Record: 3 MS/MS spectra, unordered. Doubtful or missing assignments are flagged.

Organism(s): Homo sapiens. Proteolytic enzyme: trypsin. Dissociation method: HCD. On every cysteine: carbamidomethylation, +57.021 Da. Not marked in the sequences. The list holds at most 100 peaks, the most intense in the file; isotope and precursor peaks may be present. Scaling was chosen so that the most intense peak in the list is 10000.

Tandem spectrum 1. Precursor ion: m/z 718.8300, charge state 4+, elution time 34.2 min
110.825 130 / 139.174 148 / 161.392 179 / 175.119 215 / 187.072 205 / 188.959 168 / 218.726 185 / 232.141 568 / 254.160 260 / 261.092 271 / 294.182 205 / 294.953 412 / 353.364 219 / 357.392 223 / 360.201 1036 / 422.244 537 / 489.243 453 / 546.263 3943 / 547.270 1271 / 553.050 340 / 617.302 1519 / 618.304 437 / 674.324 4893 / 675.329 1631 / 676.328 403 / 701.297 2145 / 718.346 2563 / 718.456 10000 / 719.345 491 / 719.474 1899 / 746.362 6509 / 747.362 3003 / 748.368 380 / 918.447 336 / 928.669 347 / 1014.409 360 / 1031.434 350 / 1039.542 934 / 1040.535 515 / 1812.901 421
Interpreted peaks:
y_1: 175.119
y_2: 232.141
y_3: 360.201
y_4: 489.243
y_5: 546.263
y_6: 617.302
y_7: 674.324
b_2: 254.160
b_6: 746.362
b_9: 1039.542
GE internal: 187.072
ME internal: 261.092
PPV internal: 294.182
PPVQ internal: 422.244
y_5 isotope: 547.270
y_6 isotope: 618.304
y_7 isotope: 675.329
y_7 2nd isotope: 676.328
b_6 isotope: 747.362
b_6 2nd isotope: 748.368
Leading candidate: RPQYSNPPVQGEVMEGADN(deam)QGAGEQGR
How sure: 40%
Alternatives: RPQYSNPPVQ(deam)GEVMEGADNQGAGEQGR (prob. 25%); RPQYSNPPVQGEVMEGADNQ(deam)GAGEQGR (prob. 20%)
Localization is not certain.
Precursor neutral mass: 2871.291 Da

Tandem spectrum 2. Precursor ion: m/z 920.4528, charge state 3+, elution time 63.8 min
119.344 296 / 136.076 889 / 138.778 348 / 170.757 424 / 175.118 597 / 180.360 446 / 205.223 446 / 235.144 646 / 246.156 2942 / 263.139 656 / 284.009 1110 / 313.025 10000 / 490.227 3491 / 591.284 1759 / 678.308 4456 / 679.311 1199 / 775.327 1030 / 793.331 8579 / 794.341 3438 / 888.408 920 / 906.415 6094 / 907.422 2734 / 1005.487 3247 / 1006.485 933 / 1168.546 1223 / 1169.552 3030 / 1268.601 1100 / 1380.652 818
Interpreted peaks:
y_1: 175.118
y_2: 246.156
y_4: 490.227
y_6: 678.308
y_7: 793.331
y_8: 906.415
y_9: 1005.487
y_10: 1168.546
y_7-H2O: 775.327
y_8-H2O: 888.408
VY-CO internal: 235.144
VY internal: 263.139
immonium Y: 136.076
y_6 isotope: 679.311
y_7 isotope: 794.341
y_8 isotope: 907.422
y_9 isotope: 1006.485
Leading candidate: ASWKDYLEGTDILVYVLDSTDEAR
How sure: 90%
Alternatives: n/a
PTMs: none; Precursor mass error: +1.0 ppm; Precursor neutral mass: 2758.337 Da

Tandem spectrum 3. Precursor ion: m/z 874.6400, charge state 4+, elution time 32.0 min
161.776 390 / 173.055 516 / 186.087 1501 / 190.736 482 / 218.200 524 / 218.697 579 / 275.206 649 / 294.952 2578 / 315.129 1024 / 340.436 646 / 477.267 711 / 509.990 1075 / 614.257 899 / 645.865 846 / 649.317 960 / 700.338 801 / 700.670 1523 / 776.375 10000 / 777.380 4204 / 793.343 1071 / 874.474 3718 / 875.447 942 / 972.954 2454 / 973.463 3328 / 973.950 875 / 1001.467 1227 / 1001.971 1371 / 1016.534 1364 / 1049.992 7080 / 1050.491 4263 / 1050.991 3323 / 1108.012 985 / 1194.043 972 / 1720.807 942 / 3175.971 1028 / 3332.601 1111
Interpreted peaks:
y_2: 275.206
y_4: 477.267
y_7: 776.375
y_19++: 972.954
y_20++: 1001.467
y_21++: 1049.992
y_21+++: 700.338
b_2: 186.087
b_3: 315.129
b_8-H2O: 793.343
N(deam)G internal: 173.055
y_21+++ isotope: 700.670
y_7 isotope: 777.380
y_19++ isotope: 973.463
y_20++ isotope: 1001.971
y_21++ isotope: 1050.491
y_21++ 2nd isotope: 1050.991
Leading candidate: NAEQN(deam)GPVDGQGDNPGPQAAEQGTDTAVPSDSDKK
How sure: 25%
Alternatives: NAEQNGPVDGQGDN(deam)PGPQAAEQGTDTAVPSDSDKK (prob. 20%); NAEQNGPVDGQ(deam)GDNPGPQAAEQGTDTAVPSDSDKK (prob. 10%)
Localization is not certain.
Precursor neutral mass: 3494.531 Da